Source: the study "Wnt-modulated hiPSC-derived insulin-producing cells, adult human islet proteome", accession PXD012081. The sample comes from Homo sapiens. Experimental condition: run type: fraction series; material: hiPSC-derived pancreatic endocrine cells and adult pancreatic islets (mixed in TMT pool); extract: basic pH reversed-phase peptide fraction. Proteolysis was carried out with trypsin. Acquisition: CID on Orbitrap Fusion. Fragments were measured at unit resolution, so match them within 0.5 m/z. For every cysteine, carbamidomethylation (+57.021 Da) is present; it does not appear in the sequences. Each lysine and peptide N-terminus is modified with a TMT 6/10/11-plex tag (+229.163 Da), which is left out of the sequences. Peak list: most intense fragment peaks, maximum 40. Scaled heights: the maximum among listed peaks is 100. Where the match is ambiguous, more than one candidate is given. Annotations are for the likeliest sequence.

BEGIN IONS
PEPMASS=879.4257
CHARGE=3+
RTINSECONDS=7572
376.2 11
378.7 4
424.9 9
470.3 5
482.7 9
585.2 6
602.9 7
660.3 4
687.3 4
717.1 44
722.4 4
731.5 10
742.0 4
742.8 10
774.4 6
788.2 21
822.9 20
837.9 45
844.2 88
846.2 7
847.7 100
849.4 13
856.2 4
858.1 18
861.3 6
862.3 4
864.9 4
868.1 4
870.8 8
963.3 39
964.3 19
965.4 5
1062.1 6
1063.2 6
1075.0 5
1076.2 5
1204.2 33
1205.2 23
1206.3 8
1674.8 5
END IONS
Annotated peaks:
424.9 → y5^2
963.3 → y6 +D
482.7 → y6^2
1062.1 → y7 +V
717.1 → y10^2 +PCL
1204.2 → b7
731.5 → b9^2 +PC
788.2 → b10^2 +L
376.2 → y1 or y4^2
964.3 → y6 M+1
1205.2 → b7 M+1
ID: QWQCDQEPCLVDPDM(ox)IK
Conf.: 90%
Not ruled out: none found
PTMs: oxidation on M15; Precursor error: +2.5 ppm; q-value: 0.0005; Source protein: Tubulointerstitial nephritis antigen-like (TINAGL1, Q9GZM7); Protein positions: 132-148; Taxon: Homo sapiens; Neutral mass: 2635.255 Da